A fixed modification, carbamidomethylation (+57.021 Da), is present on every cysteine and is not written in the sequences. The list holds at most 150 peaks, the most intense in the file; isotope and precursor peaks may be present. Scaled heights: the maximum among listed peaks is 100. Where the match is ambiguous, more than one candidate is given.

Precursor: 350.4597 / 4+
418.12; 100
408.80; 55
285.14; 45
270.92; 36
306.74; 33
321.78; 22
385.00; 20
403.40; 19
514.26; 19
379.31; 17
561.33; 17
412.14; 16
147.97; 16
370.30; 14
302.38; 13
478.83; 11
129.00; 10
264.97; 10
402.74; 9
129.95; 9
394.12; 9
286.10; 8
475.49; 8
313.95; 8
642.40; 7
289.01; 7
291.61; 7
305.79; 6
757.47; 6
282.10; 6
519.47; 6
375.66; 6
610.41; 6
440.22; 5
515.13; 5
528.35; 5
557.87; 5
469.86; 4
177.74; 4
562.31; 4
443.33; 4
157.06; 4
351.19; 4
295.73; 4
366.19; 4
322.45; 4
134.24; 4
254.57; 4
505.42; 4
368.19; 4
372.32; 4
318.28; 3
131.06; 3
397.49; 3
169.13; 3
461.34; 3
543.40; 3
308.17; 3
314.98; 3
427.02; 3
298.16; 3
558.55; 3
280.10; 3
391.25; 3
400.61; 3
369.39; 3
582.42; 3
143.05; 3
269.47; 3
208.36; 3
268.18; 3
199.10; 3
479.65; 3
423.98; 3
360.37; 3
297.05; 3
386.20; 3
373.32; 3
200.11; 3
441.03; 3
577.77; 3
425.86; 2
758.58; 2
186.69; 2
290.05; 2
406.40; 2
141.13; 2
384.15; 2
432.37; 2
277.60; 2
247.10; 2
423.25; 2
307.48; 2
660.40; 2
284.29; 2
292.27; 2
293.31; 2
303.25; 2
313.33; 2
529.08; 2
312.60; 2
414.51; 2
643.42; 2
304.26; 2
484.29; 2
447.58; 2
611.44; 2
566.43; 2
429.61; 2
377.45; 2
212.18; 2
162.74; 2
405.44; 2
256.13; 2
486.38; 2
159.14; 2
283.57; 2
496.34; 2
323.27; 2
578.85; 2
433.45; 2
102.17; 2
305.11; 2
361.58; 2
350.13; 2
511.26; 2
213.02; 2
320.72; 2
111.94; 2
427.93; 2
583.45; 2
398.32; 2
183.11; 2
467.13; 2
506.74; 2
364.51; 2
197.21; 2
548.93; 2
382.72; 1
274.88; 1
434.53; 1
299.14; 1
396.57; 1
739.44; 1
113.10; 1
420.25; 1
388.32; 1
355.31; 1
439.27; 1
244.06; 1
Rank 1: RKSAAKPVGRTVE (0.99)
Monoisotopic mass: 1397.8103 Da
Precursor mass error: -0.4 ppm
Bond coverage: 7 of 12
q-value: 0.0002
Organism: Schizosaccharomyces pombe
Residues whose order the peaks leave open: R1-K2, S3-A4, A5-K6, G9-T11
Assignments:
ion	m/z
a1	129.00
y1	147.97
y2	247.10
b2	285.14
b6 2+ or y6-H2O 2+	321.78
b7 2+ or y7-H2O 2+	370.30
y7 2+	379.31
b11 3+	385.00
b12 3+	418.12
y9 2+	478.83
b5 or y10 2+	514.26
y5	561.33
y5 isotope	562.31
b6	642.40
b6 isotope	643.42
y6	660.40
y7	757.47
y7 isotope	758.58

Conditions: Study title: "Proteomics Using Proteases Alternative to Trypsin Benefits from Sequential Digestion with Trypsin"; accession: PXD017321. Sample origin: Schizosaccharomyces pombe OY26. Conditions of this sample: strain: oy26; material: whole cell lysate; extract: in-gel digest with GluC. For digestion, Glu-C was used. Run on LTQ Orbitrap Elite, fragmented with CID. Fragment masses are of low resolution, good to about 0.5 m/z.